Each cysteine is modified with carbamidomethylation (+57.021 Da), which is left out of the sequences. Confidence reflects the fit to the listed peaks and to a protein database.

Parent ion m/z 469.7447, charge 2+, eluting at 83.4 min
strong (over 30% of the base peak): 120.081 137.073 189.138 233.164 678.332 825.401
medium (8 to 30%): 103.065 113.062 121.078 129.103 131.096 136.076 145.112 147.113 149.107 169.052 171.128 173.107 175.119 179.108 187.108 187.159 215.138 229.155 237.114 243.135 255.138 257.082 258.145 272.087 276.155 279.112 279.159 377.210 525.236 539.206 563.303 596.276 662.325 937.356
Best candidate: IFDSSLEK
Match probability: 99%
Theoretical neutral mass: 937.4757 Da; Share of listed intensity explained: 39%; Backbone bonds with an ion: 5 of 7; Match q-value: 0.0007; Protein match: peptidylprolyl isomerase (LOC112280945, A0A7I4FPX0); Protein positions: 139-146; Taxon: Physcomitrium patens; Precursor neutral mass: 937.475 Da
Identified fragments:
m/z 147.113: y1
m/z 276.155: y2
m/z 563.303: y5
m/z 678.332: y6
m/z 825.401: y7
m/z 129.103: y1-H2O
m/z 258.145: y2-H2O
m/z 233.164: a2
m/z 120.081: imm F

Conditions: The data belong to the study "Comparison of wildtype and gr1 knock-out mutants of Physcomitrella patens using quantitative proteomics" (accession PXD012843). Sampled organism(s): Physcomitrium patens. Experimental condition: material: protonema; treatment: high light; time: 1 h; mixed genotypes: wild type background (plastid roGFP2 sensor line) and gr1 knockout. The protein sample was treated with trypsin for digestion. Run on Q Exactive, fragmented with HCD.